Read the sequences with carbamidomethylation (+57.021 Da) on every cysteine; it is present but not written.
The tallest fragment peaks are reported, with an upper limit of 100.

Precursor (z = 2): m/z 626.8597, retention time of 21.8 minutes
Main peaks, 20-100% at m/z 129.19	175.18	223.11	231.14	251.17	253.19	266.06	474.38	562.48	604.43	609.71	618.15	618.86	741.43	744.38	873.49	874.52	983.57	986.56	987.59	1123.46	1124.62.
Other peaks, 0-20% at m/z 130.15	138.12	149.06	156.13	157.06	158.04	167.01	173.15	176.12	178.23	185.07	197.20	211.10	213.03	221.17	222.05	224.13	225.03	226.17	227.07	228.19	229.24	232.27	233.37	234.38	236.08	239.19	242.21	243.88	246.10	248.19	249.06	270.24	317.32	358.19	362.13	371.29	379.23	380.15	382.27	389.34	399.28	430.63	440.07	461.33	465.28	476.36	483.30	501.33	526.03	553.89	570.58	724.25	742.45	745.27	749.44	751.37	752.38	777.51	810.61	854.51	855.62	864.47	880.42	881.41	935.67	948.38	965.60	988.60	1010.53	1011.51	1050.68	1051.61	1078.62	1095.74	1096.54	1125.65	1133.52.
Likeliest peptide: LREIHQTSIR
Est. probability: 0.99
Mods: none; Intensity explained: 30%; Bonds covered: 9 of 9; Protein match: Bacterial proteasome activator (bpa, A0R5Z0); Location: 70-79
Annotated peaks: 618.15 = p-H2O^2+; 175.18 = y1; 253.19 = b2-NH3; 983.57 = y8; 741.43 = y6; 604.43 = y5; 1050.68 = a9; 389.34 = b6^2+; 854.51 = y7; 483.30 = b8^2+ or y8-H2O^2+; 570.58 = y9^2+; 476.36 = y4; 371.29 = a3 or y6^2+; 382.27 = b3-NH3; 440.07 = b7^2+; 270.24 = b2; 965.60 = b8; 399.28 = b3; 358.19 = y3-NH3; 158.04 = y1-NH3; 742.45 = y6 isotope; 855.62 = y7 isotope; 1078.62 = b9; 777.51 = b6; 242.21 = a2; 157.06 = y1-H2O

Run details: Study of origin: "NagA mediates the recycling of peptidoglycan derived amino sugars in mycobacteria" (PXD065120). Material from Mycolicibacterium smegmatis was analysed. Sample details: material: whole cells; medium: Middlebrook 7H9; time: mid-exponential phase (OD600 0.8); genotype: nagA deletion mutant. The peptides result from digestion with trypsin. For these measurements the instrument was Orbitrap Fusion. Fragment masses are of low resolution, good to about 0.5 m/z.